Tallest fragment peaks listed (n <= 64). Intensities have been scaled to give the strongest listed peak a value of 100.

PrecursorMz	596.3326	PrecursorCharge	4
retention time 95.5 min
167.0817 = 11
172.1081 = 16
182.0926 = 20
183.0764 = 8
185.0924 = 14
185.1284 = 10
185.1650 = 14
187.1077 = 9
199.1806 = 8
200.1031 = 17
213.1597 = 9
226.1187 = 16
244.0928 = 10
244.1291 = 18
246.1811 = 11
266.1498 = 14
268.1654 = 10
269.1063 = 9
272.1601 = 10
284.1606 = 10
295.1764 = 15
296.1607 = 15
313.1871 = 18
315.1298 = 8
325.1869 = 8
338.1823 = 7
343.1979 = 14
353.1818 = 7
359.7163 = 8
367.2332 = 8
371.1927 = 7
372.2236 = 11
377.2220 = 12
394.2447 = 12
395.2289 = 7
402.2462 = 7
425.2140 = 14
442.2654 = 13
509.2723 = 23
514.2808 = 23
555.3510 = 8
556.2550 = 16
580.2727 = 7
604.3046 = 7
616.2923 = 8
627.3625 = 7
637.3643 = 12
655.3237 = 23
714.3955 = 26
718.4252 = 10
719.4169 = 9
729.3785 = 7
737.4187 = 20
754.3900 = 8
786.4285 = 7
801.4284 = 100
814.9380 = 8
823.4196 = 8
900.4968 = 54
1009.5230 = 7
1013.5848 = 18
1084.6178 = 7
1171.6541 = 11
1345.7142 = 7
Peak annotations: 246.1811 = y2, 377.2220 = y3, 514.2808 = y4, 627.3625 = y5, 714.3955 = y6, 801.4284 = y7, 900.4968 = y8, 1013.5848 = y9, 1084.6178 = y10, 1171.6541 = y11, 1345.7142 = y13, 814.9380 = y16(2+), 200.1031 = b2, 313.1871 = b3, 182.0926 = b2-H2O, 183.0764 = b2-NH3, 295.1764 = b3-H2O, 296.1607 = b3-NH3, 394.2447 = b4-H2O, 395.2289 = b4-NH3, 509.2723 = b5-H2O, 637.3643 = b6-H2O, 737.4187 = b7-NH3, 172.1081 = a2, 167.0817 = PS-H2O internal, 185.0924 = PS internal, 185.1284 = AI internal, 185.1650 = IV-CO internal, 187.1077 = SV internal, 213.1597 = IV internal, 244.1291 = DK internal, 266.1498 = VPS-H2O internal, 269.1063 = HM internal, 272.1601 = SAL internal, 284.1606 = VPS internal, 338.1823 = SLH internal, 343.1979 = VDK internal, 371.1927 = PSVS internal, 425.2140 = SSLH internal, 442.2654 = VDKV internal
Leading candidate: QAIVDKVPSVSSSALVSSLHMVK
Assignment confidence: 99%
PTMs: none | Monoisotopic mass: 2381.2988 Da | Precursor error: +1.0 ppm | Bonds covered: 14 of 22 | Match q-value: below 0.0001 | Species: Dicentrarchus labrax | Precursor neutral mass: 2381.301 Da | Order taken from the database: Q1-A2, V4-V7, P8-V10, V22-K23

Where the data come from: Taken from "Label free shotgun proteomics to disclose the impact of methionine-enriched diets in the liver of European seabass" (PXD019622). The biological source of the sample is Dicentrarchus labrax. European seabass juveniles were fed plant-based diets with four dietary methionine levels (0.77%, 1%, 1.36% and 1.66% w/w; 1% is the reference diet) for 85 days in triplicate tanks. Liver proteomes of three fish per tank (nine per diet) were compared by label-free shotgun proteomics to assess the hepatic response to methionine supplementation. Sample details: material: liver; time: 85 days of feeding. The protease here was trypsin. Tandem mass spectra were obtained on Q Exactive.